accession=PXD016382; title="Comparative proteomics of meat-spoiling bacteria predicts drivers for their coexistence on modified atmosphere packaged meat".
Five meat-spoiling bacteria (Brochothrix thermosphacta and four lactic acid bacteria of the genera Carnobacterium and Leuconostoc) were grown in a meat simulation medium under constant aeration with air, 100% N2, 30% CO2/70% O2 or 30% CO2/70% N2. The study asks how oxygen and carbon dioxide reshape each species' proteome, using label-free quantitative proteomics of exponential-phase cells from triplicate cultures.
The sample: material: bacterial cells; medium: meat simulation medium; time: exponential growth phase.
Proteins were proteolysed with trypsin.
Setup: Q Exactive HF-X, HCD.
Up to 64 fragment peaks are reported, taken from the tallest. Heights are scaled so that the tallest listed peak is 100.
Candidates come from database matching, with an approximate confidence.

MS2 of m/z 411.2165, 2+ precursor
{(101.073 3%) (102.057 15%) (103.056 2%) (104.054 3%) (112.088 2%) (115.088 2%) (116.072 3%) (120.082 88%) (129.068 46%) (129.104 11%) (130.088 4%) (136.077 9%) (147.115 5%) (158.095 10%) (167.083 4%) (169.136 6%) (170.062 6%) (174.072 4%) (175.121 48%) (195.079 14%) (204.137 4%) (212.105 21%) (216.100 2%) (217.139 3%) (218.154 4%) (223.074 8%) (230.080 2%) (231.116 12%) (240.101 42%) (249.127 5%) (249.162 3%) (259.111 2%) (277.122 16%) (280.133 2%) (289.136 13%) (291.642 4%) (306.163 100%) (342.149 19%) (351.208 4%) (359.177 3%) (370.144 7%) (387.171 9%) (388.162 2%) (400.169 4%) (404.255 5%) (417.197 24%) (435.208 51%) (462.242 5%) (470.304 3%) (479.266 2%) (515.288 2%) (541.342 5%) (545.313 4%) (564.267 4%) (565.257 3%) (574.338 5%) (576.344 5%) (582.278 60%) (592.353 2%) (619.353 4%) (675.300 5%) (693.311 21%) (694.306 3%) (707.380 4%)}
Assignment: NDIQFGK (confidence 0.99)
Mods: none | Molecular formula: C36H56N10O12 | Monoisotopic mass: 820.4079 Da | Precursor mass error: +12.8 ppm | Explained intensity: 17% | Cleavages seen: 6 of 6 | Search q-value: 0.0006 | Stretches of unproven order: none
Assignments: y1 147.115, y2 204.137, y3 351.208, y4 479.266, y5 592.353, y6 707.380, b2 230.080, y1-H2O 129.104, y1-NH3 130.088, y4-NH3 462.242, immonium Q 101.073, immonium F 120.082
Likely co-fragmented peptide: KLLDAASQSVAK [z=3] - y2 218.154, y4 404.255, b4 470.304, b5 541.342, y6 619.353